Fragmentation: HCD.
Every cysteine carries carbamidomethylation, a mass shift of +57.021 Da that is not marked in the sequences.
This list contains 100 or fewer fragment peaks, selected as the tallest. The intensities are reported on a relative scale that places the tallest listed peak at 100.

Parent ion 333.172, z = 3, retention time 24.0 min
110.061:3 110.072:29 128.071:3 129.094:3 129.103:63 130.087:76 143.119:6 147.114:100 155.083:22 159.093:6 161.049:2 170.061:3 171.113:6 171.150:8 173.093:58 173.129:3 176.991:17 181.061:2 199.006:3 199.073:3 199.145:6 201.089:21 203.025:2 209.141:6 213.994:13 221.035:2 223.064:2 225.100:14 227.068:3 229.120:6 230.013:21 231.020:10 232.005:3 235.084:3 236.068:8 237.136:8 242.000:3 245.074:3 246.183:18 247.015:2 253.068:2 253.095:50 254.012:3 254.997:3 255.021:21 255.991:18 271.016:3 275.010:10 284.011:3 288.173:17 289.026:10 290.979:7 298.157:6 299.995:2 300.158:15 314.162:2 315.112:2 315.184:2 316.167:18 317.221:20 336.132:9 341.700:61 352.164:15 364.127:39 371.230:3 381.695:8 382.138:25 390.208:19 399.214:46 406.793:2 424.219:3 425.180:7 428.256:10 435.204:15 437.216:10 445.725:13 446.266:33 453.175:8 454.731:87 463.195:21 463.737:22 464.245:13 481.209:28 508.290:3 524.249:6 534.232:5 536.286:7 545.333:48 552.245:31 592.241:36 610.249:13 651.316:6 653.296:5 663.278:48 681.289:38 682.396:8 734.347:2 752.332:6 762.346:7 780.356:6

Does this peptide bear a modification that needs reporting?
None to report.

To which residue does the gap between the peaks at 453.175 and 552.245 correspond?
For a gap of 99.070, the match is valine (V), with residue mass 99.068.

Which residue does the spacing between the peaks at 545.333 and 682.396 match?
Observed difference: 137.063. Matching residue: histidine (H). Residue mass: 137.059.

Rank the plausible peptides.
AEDHVEAVK, confident, 99%

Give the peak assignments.
147.114 [y1], 454.731 [y8-H2O++], 130.087 [y1-NH3], 129.103 [y1-H2O], 341.700 [y6++], 173.093 [a2], 253.095 [internal DH], 663.278 [b6-H2O], 545.333 [y5], 399.214 [y7++], 364.127 [internal EDH-H2O], 681.289 [b6], 446.266 [y4], 552.245 [b5], 110.072 [immonium H], 481.209 [internal EDHV], 382.138 [internal EDH], 463.737 [y8++], 201.089 [b2], 317.221 [y3], 390.208 [y7-H2O++], 246.183 [y2], 352.164 [internal DHV], 300.158 [internal VEA], 225.100 [internal DH-CO], 428.256 [y4-H2O], 437.216 [internal HVEA], 682.396 [y6], 237.136 [internal HV], 453.175 [b4], 425.180 [a4], 209.141 [internal HV-CO], 143.119 [internal AV-CO], 229.120 [internal VE], 524.249 [a5], 752.332 [b7], 171.113 [internal AV], 653.296 [a6], 534.232 [b5-H2O]

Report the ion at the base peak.
Peak at m/z 147.114, assigned y1: the last residue (K), charge 1+.

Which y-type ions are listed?
y1, y2, y3, y4, y5, y6, y7 and y8.